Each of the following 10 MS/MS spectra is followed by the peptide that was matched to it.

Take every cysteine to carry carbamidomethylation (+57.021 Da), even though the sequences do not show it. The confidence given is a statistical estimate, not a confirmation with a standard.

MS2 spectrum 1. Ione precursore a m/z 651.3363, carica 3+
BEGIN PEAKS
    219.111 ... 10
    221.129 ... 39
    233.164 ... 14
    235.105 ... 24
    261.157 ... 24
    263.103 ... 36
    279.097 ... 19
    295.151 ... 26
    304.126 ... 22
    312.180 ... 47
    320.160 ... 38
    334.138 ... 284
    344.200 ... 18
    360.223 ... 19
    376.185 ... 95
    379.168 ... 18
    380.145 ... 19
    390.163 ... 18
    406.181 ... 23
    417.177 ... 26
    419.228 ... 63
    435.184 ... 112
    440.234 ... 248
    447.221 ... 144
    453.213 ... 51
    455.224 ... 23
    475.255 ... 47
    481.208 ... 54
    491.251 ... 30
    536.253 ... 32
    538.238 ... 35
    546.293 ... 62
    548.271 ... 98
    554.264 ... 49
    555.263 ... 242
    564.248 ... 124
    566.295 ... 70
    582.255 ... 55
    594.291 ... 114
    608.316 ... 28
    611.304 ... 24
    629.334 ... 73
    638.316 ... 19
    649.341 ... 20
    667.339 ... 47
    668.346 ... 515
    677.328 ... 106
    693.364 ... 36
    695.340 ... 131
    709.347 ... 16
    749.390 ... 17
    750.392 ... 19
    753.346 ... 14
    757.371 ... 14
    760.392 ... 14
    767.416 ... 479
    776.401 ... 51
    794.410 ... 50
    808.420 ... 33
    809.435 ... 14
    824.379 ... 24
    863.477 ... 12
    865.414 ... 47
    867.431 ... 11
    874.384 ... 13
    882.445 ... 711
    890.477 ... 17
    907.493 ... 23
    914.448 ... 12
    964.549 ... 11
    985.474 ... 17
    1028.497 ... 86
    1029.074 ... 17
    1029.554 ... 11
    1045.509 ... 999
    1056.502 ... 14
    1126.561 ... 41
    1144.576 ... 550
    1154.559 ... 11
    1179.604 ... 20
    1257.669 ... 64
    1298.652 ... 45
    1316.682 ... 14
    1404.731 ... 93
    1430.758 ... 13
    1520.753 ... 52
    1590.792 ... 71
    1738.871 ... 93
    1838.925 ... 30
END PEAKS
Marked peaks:
y2 +HR: 312.180
y3 +Q: 440.234
y4 +D: 555.263
y5 +L: 668.346
y6 +V: 767.416
y7 +D: 882.445
y8 +Y: 1045.509
y9 +V: 1144.576
y10 +L: 1257.669
y10^2+: 629.334
y11 +F: 1404.731
y13 +AD: 1590.792
y15 +TF: 1838.925
b5: 548.271
b6 +F: 695.340
b7 +L: 808.420
b8 +V: 907.493
y2-NH3: 295.151
y4-NH3: 538.238
y6-NH3: 750.392
y7-NH3: 865.414
y9-H2O: 1126.561
b3-H2O: 344.200
b6-H2O: 677.328
internal FA: 219.111
internal DF: 263.103
internal YD: 279.097
internal TFA: 320.160
internal FAD: 334.138
internal DFL: 376.185
internal TFAD: 435.184
internal ADFL: 447.221
internal DFLV: 475.255
internal FADF: 481.208
internal LVYD: 491.251
Candidate peptides:
1. ITFADFLVYDVLDQHR (confidence 99%)
Matched intensity: 76%
Cleavages seen: 12 of 15
Protein match: Glutathione S-transferase Mu 6 (Gstm6, O35660)

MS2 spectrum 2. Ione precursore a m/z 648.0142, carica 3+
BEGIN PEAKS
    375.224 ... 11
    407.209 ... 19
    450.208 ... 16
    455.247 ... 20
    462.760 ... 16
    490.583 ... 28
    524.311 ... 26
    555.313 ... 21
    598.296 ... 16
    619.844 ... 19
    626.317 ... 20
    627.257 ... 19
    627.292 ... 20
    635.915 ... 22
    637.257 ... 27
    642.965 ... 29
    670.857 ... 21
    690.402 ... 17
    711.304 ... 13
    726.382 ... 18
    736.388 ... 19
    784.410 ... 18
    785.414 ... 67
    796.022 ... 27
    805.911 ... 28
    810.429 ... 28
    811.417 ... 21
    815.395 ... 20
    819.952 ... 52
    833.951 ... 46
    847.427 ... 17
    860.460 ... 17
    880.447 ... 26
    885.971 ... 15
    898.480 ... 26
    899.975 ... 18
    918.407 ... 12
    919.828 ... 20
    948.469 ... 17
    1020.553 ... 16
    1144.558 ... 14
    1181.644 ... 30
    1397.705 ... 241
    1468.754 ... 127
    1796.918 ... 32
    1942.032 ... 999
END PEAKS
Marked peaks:
y3 +VEK: 375.224
b8^2+: 462.760
b10 +AW: 1181.644
b12 +TD: 1397.705
b13 +A: 1468.754
b14^2+ +V: 784.410
b15^2+ +V: 833.951
b16^2+ +E: 898.480
y11-H2O: 1144.558
precursor: 1942.032
Candidate peptides:
1. RRPLAWGSAWTDAVVEK (confidence 90%)
Matched intensity: 65%
Cleavages seen: 7 of 16
Protein match: EF-hand domain-containing family member B (Efhb, Q8CDU5)

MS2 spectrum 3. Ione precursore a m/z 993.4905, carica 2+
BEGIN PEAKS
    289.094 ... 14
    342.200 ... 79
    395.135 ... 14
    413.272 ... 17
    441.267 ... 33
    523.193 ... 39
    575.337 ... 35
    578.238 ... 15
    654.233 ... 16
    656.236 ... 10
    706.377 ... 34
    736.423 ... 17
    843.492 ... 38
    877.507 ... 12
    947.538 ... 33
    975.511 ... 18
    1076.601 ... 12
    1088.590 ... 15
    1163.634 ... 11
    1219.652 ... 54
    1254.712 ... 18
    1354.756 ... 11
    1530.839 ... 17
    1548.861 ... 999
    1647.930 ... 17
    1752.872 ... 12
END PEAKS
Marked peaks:
y5: 575.337
y9: 947.538
y12 +GSQ: 1219.652
b3 +SFC: 395.135
b4 +Q: 523.193
b5 +M: 654.233
Candidate peptides:
1. SFCQMLGSQATTVSDILK (confidence 90%)
Matched intensity: 12%
Cleavages seen: 6 of 17
Protein match: Long-chain-fatty-acid--CoA ligase ACSBG2 (Acsbg2, Q2XU92)

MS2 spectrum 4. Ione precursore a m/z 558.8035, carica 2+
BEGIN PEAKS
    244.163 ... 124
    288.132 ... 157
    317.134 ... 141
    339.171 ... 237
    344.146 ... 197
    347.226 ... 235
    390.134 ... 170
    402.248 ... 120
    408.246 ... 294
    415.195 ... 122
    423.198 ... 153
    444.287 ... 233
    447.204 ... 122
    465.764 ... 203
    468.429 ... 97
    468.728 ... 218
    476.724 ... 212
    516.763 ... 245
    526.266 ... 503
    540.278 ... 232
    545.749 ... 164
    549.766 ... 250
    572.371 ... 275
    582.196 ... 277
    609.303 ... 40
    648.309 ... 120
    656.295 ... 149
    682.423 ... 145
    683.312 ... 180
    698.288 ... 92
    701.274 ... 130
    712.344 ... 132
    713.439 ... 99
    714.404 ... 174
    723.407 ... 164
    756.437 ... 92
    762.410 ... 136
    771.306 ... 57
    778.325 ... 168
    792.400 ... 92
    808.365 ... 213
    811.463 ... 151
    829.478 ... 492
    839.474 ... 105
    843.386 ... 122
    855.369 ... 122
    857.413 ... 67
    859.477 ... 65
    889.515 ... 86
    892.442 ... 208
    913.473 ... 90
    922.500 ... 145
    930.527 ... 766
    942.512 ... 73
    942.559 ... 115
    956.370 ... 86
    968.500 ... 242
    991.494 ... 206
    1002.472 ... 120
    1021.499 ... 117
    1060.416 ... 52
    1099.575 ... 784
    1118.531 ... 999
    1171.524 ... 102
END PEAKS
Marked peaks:
y3 +SIK: 347.226
y4 +P: 444.287
y5 +K: 572.371
y7 +EQ: 829.478
y8 +T: 930.527
y8^2+: 465.764
b2 +WT: 288.132
b7: 857.413
y6-H2O: 682.423
y7-H2O: 811.463
b5-NH3: 656.295
Candidate peptides:
1. WTEQKPSIK (confidence 99%)
Matched intensity: 23%
Cleavages seen: 6 of 8
Protein match: SPATA31 subfamily H member 1 (Spata31h1, A0A1W2P6U8)

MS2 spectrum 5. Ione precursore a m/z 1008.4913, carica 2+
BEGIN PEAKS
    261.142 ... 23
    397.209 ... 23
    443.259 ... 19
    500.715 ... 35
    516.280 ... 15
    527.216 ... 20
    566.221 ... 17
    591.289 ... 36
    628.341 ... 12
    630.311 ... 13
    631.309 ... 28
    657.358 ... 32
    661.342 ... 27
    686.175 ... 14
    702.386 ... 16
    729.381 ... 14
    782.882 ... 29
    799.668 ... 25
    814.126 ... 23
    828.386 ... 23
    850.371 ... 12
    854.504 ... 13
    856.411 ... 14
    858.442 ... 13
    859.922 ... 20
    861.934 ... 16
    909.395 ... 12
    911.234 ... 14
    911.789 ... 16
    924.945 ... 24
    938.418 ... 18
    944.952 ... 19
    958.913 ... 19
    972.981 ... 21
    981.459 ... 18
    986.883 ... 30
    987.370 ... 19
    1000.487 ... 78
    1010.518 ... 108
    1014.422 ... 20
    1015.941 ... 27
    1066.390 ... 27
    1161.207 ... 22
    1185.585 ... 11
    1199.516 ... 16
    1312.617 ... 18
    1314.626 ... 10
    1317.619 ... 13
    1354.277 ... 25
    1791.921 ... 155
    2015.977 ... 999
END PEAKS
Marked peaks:
y6: 661.342
y10: 1199.516
y11 +I: 1312.617
y15^2+: 859.922
y17^2+ +PE: 972.981
b6: 591.289
y8-H2O: 858.442
b15-H2O^2+: 782.882
precursor: 2015.977
Candidate peptides:
1. APEGVHLICYSQGGLVCR (confidence 90%)
Matched intensity: 52%
Cleavages seen: 6 of 17
Protein match: Lysosomal thioesterase PPT2 (Ppt2, O35448)

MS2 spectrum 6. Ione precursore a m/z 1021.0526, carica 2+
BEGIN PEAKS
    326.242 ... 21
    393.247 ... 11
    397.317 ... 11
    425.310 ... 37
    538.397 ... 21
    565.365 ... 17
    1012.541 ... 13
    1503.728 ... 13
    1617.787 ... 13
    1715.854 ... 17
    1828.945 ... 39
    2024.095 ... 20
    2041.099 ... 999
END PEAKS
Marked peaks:
y3 +FVK: 393.247
y15: 1715.854
y16 +I: 1828.945
b3 +VII: 326.242
b4 +V: 425.310
b5 +I: 538.397
a4: 397.317
precursor-NH3^2+: 1012.541
precursor: 2041.099
Candidate peptides:
1. VIIVISAGENHEEKEFVK (confidence 90%)
Matched intensity: 95%
Cleavages seen: 5 of 17
Protein match: Collagen alpha-5(VI) chain (Col6a5, A6H584)

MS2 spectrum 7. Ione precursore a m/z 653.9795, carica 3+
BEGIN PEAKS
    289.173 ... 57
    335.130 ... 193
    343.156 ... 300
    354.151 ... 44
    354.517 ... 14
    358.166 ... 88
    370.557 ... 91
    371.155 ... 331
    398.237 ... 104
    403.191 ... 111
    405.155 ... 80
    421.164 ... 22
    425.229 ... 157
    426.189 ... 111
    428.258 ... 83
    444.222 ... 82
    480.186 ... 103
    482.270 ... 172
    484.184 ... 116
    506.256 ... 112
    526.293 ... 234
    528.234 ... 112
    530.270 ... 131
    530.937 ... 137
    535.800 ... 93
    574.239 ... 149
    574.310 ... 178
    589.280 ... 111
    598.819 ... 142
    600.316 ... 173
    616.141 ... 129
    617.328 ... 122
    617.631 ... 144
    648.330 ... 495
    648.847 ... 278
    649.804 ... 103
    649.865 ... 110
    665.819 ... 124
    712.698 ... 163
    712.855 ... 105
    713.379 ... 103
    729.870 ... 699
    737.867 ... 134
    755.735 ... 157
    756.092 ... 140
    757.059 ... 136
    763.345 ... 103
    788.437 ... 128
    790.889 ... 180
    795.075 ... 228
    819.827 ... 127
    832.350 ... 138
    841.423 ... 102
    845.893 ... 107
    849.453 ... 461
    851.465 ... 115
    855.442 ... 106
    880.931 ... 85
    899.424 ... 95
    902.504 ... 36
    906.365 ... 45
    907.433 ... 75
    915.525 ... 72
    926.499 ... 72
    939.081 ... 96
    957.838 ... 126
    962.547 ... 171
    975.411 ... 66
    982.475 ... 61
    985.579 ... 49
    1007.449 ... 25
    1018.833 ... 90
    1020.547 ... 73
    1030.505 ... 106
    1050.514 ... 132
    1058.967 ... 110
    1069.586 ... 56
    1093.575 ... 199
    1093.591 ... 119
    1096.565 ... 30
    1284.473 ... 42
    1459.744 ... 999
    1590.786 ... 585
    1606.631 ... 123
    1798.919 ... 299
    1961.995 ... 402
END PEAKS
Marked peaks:
y4: 526.293
y7 +SHV: 849.453
y7^2+: 425.229
y8 +L: 962.547
y9 +M: 1093.575
y11^2+ +TT: 648.330
y12^2+ +Y: 729.870
b4: 371.155
y15-NH3^2+: 880.931
b5-H2O: 484.184
Candidate peptides:
1. [Gln->pyro-Glu]-QASTMYTTMLSHVHLEK (confidence 99%)
Matched intensity: 22%
Cleavages seen: 7 of 16
Protein match: Fibrous sheath-interacting protein 2 (Fsip2, A2ARZ3)

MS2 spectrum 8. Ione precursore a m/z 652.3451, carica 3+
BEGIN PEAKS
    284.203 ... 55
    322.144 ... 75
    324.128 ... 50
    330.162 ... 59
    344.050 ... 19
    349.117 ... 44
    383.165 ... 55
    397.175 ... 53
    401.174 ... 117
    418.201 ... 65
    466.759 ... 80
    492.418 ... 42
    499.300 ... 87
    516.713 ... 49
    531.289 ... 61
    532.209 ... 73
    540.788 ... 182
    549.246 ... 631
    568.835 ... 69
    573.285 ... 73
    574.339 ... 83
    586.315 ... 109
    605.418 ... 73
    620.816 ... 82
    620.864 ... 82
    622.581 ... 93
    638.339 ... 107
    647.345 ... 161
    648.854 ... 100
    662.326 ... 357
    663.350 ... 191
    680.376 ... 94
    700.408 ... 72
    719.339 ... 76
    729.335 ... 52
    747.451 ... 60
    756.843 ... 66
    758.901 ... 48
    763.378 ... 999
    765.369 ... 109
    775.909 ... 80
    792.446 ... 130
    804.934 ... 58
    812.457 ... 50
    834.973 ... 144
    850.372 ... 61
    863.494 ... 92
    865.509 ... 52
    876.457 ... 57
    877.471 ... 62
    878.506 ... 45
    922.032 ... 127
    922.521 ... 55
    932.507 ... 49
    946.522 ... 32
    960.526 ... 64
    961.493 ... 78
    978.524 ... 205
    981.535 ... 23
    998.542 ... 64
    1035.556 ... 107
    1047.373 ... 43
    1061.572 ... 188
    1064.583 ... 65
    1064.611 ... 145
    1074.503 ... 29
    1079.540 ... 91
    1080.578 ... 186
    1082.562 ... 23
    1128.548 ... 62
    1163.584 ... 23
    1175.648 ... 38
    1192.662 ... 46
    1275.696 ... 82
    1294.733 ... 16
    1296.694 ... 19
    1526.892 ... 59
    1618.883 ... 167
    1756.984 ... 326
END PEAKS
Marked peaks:
y3 +NER: 418.201
y4 +M: 549.246
y5 +L: 662.326
y6 +T: 763.378
y7 +L: 876.457
y10 +ADT: 1163.584
b3 +TEV: 330.162
b7: 792.446
b8 +A: 863.494
b9 +D: 978.524
b11 +TL: 1192.662
b12^2+ +T: 647.345
y3-NH3: 401.174
y4-NH3: 532.209
y10-H2O^2+: 573.285
y14-NH3^2+: 804.934
b9-H2O: 960.526
b10-H2O: 1061.572
b10-H2O^2+: 531.289
b12-H2O: 1275.696
b12-H2O^2+: 638.339
Candidate peptides:
1. TEVLHVLADTLTLMNER (confidence 99%)
Matched intensity: 45%
Cleavages seen: 9 of 16
Protein match: Dynein axonemal heavy chain 12 (Dnah12, Q3V0Q1)

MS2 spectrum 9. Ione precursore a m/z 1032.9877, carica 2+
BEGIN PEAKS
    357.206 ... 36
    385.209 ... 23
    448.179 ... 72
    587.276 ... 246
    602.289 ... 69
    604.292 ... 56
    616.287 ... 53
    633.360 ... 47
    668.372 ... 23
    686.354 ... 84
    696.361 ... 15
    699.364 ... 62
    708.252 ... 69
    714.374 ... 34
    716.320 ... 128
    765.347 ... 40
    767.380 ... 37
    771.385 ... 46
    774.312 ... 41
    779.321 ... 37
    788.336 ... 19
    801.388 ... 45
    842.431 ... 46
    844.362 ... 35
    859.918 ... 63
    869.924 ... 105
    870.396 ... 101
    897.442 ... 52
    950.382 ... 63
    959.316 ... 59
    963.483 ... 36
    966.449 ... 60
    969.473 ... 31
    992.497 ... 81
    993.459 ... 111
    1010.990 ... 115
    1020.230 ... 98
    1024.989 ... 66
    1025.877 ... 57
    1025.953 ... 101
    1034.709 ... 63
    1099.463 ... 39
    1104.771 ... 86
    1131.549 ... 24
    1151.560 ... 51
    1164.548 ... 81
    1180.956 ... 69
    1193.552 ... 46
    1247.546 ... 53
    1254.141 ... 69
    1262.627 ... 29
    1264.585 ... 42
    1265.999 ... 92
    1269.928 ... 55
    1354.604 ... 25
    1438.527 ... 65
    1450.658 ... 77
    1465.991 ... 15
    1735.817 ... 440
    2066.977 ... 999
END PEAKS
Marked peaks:
y5: 587.276
y6 +E: 716.320
y10: 1193.552
y11 +A: 1264.585
y13 +VS: 1450.658
y16 +PST: 1735.817
b7: 714.374
b8 +S: 801.388
y11-NH3: 1247.546
b7-H2O: 696.361
internal SLPS: 385.209
Candidate peptides:
1. ESLPSTVSANSLYEPEGER (confidence 90%)
Matched intensity: 23%
Cleavages seen: 7 of 18
Protein match: Arf-GAP with coiled-coil, ANK repeat and PH domain-containing protein 2 (Acap2, Q6ZQK5)

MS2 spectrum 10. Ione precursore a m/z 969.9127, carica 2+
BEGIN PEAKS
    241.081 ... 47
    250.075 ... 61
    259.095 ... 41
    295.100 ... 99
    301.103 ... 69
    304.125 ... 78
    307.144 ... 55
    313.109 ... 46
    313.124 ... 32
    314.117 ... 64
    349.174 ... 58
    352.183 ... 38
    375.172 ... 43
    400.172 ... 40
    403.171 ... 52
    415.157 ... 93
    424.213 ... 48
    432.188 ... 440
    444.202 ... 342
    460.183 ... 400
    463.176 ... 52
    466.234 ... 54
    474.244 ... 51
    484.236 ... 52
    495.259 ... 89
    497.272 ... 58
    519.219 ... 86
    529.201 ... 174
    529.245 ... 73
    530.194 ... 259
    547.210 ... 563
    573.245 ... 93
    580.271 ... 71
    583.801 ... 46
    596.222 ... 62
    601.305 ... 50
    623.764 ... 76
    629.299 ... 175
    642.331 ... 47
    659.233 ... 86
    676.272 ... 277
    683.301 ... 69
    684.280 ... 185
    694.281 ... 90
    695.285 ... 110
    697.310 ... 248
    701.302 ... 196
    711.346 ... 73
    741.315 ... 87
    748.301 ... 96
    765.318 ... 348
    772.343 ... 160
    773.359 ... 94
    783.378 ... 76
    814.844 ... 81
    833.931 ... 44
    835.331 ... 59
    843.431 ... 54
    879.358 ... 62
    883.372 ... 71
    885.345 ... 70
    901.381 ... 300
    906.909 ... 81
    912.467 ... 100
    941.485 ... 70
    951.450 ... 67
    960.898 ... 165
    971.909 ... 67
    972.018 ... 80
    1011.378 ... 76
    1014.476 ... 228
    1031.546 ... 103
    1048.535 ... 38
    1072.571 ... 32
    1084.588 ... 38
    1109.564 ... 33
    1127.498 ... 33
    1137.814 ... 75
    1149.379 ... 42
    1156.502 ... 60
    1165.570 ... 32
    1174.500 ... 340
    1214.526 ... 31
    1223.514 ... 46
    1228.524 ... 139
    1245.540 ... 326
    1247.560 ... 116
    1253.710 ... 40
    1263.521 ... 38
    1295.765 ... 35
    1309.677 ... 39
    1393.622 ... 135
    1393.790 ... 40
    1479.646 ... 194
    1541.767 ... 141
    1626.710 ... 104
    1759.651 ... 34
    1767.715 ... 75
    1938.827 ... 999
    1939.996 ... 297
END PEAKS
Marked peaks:
y2 +CK: 307.144
y3 +H: 444.202
y4 +E: 573.245
y5 +Q: 701.302
y6 +A: 772.343
y7 +E: 901.381
y8 +L: 1014.476
y9 +C: 1174.500
y10 +A: 1245.540
y12 +SF: 1479.646
y13 +F: 1626.710
b3 +[Gln->pyro-Glu]-QSN: 313.109
b4 +F: 460.183
b5 +S: 547.210
b6 +F: 694.281
b7 +A: 765.318
y5-H2O: 683.301
y5-NH3: 684.280
y7-H2O: 883.372
y9-H2O: 1156.502
y10-NH3: 1228.524
b3-H2O: 295.100
b5-H2O: 529.201
b5-NH3: 530.194
b6-H2O: 676.272
b7-NH3: 748.301
a4: 432.188
a5: 519.219
precursor-H2O^2+: 960.898
Candidate peptides:
1. [Gln->pyro-Glu]-QSNFSFACLEAQEHCK (confidence 99%)
Matched intensity: 50%
Cleavages seen: 12 of 15
Protein match: Malonyl-CoA-acyl carrier protein transacylase, mitochondrial (Mcat, Q8R3F5)

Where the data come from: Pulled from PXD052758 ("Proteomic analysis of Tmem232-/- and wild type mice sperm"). Organism: Mus musculus. Digestion of the proteins employed trypsin. Measurements were performed with timsTOF Pro as the instrument. Note that fragments of known charge are reported as if singly charged.